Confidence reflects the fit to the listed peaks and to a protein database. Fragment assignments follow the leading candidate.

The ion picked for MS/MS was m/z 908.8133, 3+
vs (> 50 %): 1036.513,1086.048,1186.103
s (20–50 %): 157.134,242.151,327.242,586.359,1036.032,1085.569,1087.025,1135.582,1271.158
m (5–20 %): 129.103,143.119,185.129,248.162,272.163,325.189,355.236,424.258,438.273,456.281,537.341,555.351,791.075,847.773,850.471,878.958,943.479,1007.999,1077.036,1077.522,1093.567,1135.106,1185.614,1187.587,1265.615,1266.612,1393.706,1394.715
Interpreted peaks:
mz,ion
248.162,y2 +TK
586.359,y5 +PQL
850.471,y7 +YT
1093.567,y9 +QD
1265.615,y11 +GD
1393.706,y12 +K
185.129,b2 +AL
242.151,b3 +G
355.236,b4 +L
456.281,b5 +T
555.351,b6 +V
129.103,y1-H2O
1077.036,y19-NH3²⁺
438.273,b5-H2O
537.341,b6-H2O
157.134,a2
327.242,a4
272.163,int(GLT)
1266.612,y11 iso1
1394.715,y12 iso1
Ranking:
#1 ALGLTVVGEEAYKKGDQDYTPQLTK (confidence 90%)
Mods: none
Formula: C121H194N30O41
Monoisotopic mass: 2723.4018 Da
Precursor error: +6.0 ppm
Matched intensity: 35%
Backbone bonds with an ion: 11 of 24
Protein match: Branched chain amino acid ABC transporter substrate-binding protein (C3Y92_10800, A0A4P6HKD2)
Position in protein: 199-223
Observed mass: 2723.418 Da

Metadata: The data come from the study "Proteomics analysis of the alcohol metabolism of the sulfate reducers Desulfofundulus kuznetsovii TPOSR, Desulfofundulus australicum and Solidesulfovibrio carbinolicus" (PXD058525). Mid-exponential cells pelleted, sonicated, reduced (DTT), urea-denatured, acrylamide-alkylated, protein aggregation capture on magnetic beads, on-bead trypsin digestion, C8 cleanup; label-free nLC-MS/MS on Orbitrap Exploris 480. Sample conditions: material: cells; genotype: wild type; treatment: electron donor: ethanol; dose: 20 mM; medium: sulfate basal medium with cobalt and vitamin B12; time: mid-exponential phase. Proteins were cut into peptides with trypsin. Run on Orbitrap Exploris 480, fragmented with HCD.